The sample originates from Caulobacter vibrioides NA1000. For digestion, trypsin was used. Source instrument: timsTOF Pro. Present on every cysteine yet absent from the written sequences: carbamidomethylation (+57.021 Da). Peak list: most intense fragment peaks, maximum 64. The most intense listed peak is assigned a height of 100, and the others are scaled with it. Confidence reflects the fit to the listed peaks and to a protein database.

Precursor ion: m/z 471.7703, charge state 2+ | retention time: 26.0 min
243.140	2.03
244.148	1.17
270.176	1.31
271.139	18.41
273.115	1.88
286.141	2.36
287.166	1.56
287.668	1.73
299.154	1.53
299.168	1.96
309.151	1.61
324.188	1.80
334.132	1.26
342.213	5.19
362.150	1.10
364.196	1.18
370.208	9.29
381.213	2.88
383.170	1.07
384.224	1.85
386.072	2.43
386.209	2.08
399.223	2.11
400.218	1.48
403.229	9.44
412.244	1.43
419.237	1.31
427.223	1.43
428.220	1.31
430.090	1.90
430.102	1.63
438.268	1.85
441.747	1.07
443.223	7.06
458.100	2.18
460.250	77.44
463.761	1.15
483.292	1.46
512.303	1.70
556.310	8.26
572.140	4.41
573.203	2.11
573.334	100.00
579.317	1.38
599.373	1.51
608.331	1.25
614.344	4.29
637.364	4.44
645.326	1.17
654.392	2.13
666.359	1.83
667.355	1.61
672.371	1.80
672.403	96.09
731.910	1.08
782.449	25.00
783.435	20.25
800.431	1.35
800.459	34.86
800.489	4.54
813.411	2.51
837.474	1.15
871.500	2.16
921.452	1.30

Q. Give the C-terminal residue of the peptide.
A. R, that is, arginine.

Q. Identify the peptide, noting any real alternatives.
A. AAQVLGLDR [0.99]

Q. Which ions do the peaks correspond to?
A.
271.14 b3
273.12 y2-NH3
286.14 internal GLD
342.21 a4
370.21 b4
399.22 internal LGLD
403.23 y3
443.22 y4-NH3
460.25 y4
483.29 b5
556.31 y5-NH3
573.33 y5
654.39 y6-H2O
672.40 y6
782.45 y7-H2O
783.44 y7-NH3
800.46 y7
871.50 y8

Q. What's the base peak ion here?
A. m/z 573.334 is due to y5, that is, the last 5 residues (LGLDR), charge 1+.

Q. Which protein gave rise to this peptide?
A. Acetyltransferase (CCNA_01531, A0A0H3C9M8), residues 98 to 106.

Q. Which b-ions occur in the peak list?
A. b3, b4 and b5.